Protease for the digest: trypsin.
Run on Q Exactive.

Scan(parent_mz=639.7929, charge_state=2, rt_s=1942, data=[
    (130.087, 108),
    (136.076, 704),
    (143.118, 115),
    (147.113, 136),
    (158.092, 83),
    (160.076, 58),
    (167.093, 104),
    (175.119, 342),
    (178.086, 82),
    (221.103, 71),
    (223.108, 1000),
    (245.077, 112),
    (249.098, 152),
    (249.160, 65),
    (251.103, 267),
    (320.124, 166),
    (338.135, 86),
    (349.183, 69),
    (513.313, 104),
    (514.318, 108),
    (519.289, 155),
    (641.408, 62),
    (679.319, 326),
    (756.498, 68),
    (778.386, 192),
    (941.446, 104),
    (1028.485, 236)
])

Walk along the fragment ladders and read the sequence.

With a charge of 2+, the precursor at m/z 639.7929 amounts to 1277.571 Da as a neutral molecule.

Beginning at water plus a proton (19.018), read the y ions from the C-terminus:
y1 175.119: +156.101 = R
y3 349.183: +174.064 = perhaps S + S
y5 519.289: +170.106 = maybe A + V, or G + L/I; order not shown
y6 679.319: +160.030 = C(+57.02)
y7 778.386: +99.067 = V
y8 941.446: +163.060 = Y
y9 1028.485: +87.039 = S
Whole peptide (MH+) minus the last y ion: 250.09 = maybe S + Y; order not shown

b ladder (N-terminus first), start = proton (1.007):
b2 251.103: +250.096 = maybe S + Y; order not shown
b3 338.135: +87.032 = S

Combined: <250.096>SYVC[Carbamidomethyl]<170.106><174.064>R. These steps give only the mass of each gap.

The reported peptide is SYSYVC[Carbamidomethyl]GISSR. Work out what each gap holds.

250.096: SY, 250.095 by calculation
170.106: GI, 170.106 by calculation
174.064: SS, 174.064 by calculation
The whole peptide comes to 1277.571 Da, against 1277.571 measured.

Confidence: 0.99
Annotated peaks:
y1	175.119
y3	349.183
y5	519.289
y6	679.319
y7	778.386
y8	941.446
y9	1028.485
b2	251.103
b3	338.135
y1-NH3	158.092
b3-H2O	320.124
a2	223.108
imm(Y)	136.076